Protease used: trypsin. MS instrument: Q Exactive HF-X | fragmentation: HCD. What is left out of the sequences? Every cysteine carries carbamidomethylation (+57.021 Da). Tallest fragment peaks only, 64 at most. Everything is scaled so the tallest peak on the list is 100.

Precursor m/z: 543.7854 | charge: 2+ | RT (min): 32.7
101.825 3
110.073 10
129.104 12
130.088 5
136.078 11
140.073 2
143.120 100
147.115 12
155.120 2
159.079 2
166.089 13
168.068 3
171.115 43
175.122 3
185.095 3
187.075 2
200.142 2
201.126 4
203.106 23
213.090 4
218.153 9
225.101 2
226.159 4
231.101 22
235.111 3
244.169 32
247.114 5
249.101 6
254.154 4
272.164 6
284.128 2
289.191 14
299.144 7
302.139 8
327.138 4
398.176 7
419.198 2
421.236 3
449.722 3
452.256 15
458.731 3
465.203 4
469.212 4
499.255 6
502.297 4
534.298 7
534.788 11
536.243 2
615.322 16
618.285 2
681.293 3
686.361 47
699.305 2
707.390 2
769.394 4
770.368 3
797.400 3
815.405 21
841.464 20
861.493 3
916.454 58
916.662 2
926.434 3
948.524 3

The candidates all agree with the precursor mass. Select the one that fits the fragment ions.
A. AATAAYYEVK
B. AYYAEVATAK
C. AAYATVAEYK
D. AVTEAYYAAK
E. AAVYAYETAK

AVTEAYYAAK, labeled D. Count of matched b and y ions: 1 for A, 5 for B, 1 for C, 11 for D and 2 for E.

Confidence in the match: 0.99
Ions assigned: 143.120 a2+, 916.454 y8+, 686.361 y6+, 171.115 b2+, 244.169 a3+, 203.106 int. TE-CO, 231.101 int. TE, 815.405 y7+, 615.322 y5+, 452.256 y4+, 289.191 y3+, 129.104 y1-H2O+, 147.115 y1+, 136.078 imm(Y), 218.153 y2+, 302.139 int. TEA, 299.144 int. YY-CO, 398.176 int. AYY, 272.164 b3+, 499.255 y9-H2O++, 130.088 y1-NH3+, 254.154 b3-H2O+, 469.212 int. AYYA, 213.090 int. TE-H2O, 327.138 int. YY, 201.126 y2-NH3+, 465.203 int. TEAY, 458.731 y8++, 797.400 y7-H2O+, 449.722 y8-H2O++, 235.111 int. AY, 200.142 y2-H2O+, 284.128 int. TEA-H2O